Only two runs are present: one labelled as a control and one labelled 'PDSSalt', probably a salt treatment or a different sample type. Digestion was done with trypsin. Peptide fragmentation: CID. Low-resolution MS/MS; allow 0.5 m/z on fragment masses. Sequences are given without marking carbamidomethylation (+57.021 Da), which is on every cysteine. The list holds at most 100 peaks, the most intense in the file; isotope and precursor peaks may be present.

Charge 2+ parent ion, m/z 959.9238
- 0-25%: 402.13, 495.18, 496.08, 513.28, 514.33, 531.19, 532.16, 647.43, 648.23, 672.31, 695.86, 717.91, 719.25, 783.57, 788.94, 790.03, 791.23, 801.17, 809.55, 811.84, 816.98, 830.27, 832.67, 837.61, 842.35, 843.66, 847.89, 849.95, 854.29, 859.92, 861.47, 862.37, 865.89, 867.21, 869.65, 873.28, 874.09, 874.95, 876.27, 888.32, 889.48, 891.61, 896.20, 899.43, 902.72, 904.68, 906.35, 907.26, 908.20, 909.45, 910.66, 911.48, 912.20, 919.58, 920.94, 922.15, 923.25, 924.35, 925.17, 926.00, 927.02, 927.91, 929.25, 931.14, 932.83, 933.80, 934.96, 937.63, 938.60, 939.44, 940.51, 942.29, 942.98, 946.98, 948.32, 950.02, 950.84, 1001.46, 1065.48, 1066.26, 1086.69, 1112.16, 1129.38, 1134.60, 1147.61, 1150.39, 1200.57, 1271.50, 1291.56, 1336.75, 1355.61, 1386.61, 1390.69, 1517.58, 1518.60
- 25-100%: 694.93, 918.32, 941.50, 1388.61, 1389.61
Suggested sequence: TSNVEPPEFGAAADGDADR, 99%
Mods: none
Formula: C79H119N23O33
Calculated mass: 1917.8341 Da
Matched intensity: 41%
Neutral mass: 1917.833 Da
Explained peaks: 1388.61 (y14), 694.93 (y14^2), 1389.61 (y14 M+1), 918.32 (y10), 531.19 (b5), 1517.58 (y15), 865.89 (y17^2), 1065.48 (y11), 1001.46 (b9), 854.29 (b8), 402.13 (b4), 1271.50 (b13), 719.25 (y7), 513.28 (b5-18), 1200.57 (b12), 532.16 (b5 M+1), 1291.56 (y13), 648.23 (y6), 1518.60 (y15 M+1), 1386.61 (b14)